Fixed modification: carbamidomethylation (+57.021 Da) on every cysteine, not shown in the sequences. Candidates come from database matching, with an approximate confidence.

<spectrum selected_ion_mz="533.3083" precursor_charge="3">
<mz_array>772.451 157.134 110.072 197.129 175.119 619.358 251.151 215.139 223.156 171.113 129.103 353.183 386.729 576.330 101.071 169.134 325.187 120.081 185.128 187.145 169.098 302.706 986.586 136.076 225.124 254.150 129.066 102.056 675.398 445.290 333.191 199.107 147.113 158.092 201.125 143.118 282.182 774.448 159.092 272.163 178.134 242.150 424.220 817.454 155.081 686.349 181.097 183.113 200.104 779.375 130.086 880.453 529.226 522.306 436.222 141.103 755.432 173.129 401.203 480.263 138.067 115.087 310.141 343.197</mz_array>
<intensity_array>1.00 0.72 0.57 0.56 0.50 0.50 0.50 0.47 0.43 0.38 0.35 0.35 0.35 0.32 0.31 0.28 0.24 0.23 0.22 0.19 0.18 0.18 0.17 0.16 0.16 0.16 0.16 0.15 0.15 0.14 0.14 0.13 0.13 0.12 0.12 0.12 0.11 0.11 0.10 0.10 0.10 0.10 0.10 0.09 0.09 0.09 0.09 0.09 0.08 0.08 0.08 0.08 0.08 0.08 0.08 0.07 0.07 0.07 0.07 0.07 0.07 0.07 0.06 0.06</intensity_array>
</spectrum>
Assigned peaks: imm(Q) = 101.071 | a1 = 102.056 | y1-NH3 = 158.092 | y1 = 175.119 | a2 = 215.139 | b2-H2O = 225.124 | internal-AAV = 242.150 | internal-AVT-H2O = 254.150 | internal-AVT = 272.163 | a3 = 343.197 | b3-H2O = 353.183 | y7++ = 386.729 | b4-H2O = 424.220 | y4 = 445.290 | y5 = 576.330 | y6 = 675.398 | y7 = 772.451 | y9 = 986.586
Best candidate: EIQAAVTIPVMAKAR (0.90)
Modified residues: none | Elemental formula: C70H124N20O20S | Explained intensity: 36% | From protein: Probable pyridoxal 5'-phosphate synthase subunit pdx-1 (pdx-1, Q9C1K6) | Residues: 75-89 | Taxon: Neurospora crassa | Measured neutral mass: 1596.903 Da | Order not fixed by the main ion series: E1-V6, T7-I8, A12-A14

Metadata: The sample material stems from Neurospora crassa. The sample: strain: FGSC 2489; genotype: wild type; medium: Vogel's salts, pre-grown on 2% sucrose; treatment: glucomannodextrins; dose: 2 mM; time: 2 minute; extract: IMAC phosphopeptide enrichment. Protease for the digest: trypsin. Instrument = Q Exactive.